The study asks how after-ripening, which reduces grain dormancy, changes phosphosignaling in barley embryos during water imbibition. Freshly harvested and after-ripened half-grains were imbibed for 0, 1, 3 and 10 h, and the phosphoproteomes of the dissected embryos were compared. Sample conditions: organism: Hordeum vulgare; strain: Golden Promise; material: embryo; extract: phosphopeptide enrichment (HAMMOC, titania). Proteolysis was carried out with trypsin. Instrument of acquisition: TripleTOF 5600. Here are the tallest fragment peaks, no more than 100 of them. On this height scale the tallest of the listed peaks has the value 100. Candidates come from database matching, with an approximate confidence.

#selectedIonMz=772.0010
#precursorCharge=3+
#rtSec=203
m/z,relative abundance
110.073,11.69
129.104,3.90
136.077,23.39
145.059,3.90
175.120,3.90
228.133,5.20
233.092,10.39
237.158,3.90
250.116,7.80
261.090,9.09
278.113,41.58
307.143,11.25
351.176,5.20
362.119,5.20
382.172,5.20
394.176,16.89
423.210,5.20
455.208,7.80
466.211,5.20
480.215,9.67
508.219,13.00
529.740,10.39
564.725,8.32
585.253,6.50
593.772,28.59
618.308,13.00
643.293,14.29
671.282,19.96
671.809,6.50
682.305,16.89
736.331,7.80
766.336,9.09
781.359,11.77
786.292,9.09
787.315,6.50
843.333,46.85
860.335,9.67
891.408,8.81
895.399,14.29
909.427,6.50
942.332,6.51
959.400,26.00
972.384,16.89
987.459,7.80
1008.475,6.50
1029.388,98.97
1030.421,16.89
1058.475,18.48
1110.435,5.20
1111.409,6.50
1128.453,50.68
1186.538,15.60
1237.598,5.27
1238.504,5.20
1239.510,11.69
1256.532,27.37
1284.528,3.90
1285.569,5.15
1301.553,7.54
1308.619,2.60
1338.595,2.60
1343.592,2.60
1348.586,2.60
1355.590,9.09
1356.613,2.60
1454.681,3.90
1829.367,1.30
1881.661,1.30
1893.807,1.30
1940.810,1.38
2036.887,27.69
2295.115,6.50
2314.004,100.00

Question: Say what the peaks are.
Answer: 307.14 (y(2) +C[Carbamidomethyl]K); 394.18 (y(3) +S); 508.22 (y(4) +N); 671.28 (y(5) +Y); 843.33 (y(7) +GD); 972.38 (y(8) +E); 1029.39 (y(9) +G); 1128.45 (y(10) +V); 564.73 (y(10)(2+)); 1256.53 (y(11) +Q); 1355.59 (y(12) +V); 1454.68 (y(13) +V); 2036.89 (y(18)); 278.11 (b(2) +YN); 860.34 (b(7)); 959.40 (b(8) +V); 480.22 (b(8)(2+)); 1058.48 (b(9) +V); 529.74 (b(9)(2+)); 1186.54 (b(10) +Q); 593.77 (b(10)(2+)); 643.29 (b(11)(2+) +V); 671.81 (b(12)(2+) +G); 736.33 (b(13)(2+) +E); 1110.44 (y(10)-18); 1238.50 (y(11)-18); 1239.51 (y(11)-17); 261.09 (b(2)-17); 585.25 (b(10)-17(2+)); 250.12 (a(2)); 766.34 (precursor-17(3+)); 228.13 (int. VQ); 351.18 (int. HNV); 110.07 (imm H); 136.08 (imm Y)

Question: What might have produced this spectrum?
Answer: YNPSM[Oxidation]HNVVQVGEGDYNSC[Carbamidomethyl]K
Estimated confidence: confident
Could also be: none

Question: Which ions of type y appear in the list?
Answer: y2, y3, y4, y5, y7, y8, y9, y10, y11, y12, y13 and y18.

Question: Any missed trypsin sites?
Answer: None were missed.

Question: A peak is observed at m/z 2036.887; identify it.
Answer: Identity of m/z 2036.887: y(18) - the last 18 residues (PSMHNVVQVGEGDYNSCK), charge 1+.

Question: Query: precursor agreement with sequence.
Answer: Error +0.9 ppm vs. calculated m/z 772.0003.